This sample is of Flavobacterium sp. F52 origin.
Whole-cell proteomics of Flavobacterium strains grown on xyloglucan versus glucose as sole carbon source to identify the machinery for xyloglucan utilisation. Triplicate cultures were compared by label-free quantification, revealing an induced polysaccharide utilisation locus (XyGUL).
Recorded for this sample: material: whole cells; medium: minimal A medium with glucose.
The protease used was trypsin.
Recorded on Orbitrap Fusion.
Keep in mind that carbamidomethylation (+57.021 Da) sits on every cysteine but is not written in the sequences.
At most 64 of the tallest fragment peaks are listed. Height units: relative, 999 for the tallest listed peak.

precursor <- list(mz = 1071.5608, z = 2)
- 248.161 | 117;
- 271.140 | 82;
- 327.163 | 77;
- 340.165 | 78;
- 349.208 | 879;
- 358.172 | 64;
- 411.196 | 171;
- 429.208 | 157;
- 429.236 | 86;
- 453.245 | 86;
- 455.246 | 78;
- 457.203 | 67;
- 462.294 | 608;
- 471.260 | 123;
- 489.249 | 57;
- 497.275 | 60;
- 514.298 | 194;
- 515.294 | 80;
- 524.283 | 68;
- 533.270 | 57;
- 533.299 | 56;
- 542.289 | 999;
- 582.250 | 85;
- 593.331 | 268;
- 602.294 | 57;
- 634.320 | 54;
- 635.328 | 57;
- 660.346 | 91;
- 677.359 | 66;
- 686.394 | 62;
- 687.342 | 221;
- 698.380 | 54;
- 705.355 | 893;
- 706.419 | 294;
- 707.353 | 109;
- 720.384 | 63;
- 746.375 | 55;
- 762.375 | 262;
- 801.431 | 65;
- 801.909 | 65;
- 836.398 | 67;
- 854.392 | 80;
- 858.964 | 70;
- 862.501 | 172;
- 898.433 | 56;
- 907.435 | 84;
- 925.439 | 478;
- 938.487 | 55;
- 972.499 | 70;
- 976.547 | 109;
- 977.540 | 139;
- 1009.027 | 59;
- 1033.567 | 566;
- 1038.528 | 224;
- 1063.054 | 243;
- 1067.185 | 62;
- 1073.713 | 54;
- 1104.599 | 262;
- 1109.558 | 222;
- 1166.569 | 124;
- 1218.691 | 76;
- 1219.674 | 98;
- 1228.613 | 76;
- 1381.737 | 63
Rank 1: GAAASALYGYLAGNGVLMITTK (99%)
Mods: none
Formula: C96H156N24O29S
Calculated monoisotopic mass: 2141.1191 Da
Explained intensity: 75%
Bonds covered: 16 of 21
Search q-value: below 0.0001
Source protein: TonB-linked outer membrane protein, SusC/RagA family (SAMN02927916_3564, A0ABY0M307)
Location: 230-251
Neutral mass: 2141.107 Da
Annotation:
* 248.161 = y2
* 271.140 = b4
* 340.165 = b5-H2O
* 349.208 = y3
* 358.172 = b5
* 411.196 = b6-H2O
* 429.208 = b6
* 462.294 = y4
* 514.298 = a7
* 524.283 = b7-H2O
* 542.289 = b7
* 593.331 = y5
* 677.359 = a8
* 687.342 = b8-H2O
* 705.355 = b8
* 706.419 = y6
* 762.375 = b9
* 862.501 = y8
* 907.435 = b10-H2O
* 925.439 = b10
* 976.547 = y9
* 1033.567 = y10
* 1038.528 = b11
* 1063.054 = parent-NH3²⁺
* 1104.599 = y11
* 1109.558 = b12
* 1166.569 = b13